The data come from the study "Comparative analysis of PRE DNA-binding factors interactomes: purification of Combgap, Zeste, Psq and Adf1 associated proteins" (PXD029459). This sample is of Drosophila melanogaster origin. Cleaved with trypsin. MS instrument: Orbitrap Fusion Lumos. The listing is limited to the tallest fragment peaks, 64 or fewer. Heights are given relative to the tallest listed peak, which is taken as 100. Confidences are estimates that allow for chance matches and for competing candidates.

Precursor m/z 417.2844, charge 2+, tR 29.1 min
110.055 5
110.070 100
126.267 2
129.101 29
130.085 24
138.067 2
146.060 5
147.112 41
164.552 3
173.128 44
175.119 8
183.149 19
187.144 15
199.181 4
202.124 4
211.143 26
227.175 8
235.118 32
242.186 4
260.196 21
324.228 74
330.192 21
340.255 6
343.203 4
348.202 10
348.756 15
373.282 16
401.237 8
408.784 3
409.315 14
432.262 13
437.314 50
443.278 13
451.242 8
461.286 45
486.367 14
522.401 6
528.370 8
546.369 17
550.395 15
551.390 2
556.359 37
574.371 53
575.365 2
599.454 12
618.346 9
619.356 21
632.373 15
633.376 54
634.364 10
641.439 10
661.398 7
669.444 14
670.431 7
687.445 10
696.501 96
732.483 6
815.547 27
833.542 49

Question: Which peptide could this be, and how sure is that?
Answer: HPIIILK (very high)

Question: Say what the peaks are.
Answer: 110.070: imm H, 129.101: y1-H2O, 130.085: y1-NH3, 147.112: y1, 183.149: internal PI-CO, 199.181: internal II-CO, 211.143: internal PI, 227.175: internal II, 235.118: b2, 242.186: y2-H2O, 260.196: y2, 324.228: internal PII, 330.192: b3-H2O, 348.202: b3, 348.756: y6^2, 373.282: y3, 437.314: internal PIII, 443.278: b4-H2O, 461.286: b4, 486.367: y4, 550.395: internal PIIIL, 556.359: b5-H2O, 574.371: b5, 599.454: y5, 669.444: b6-H2O, 687.445: b6, 696.501: y6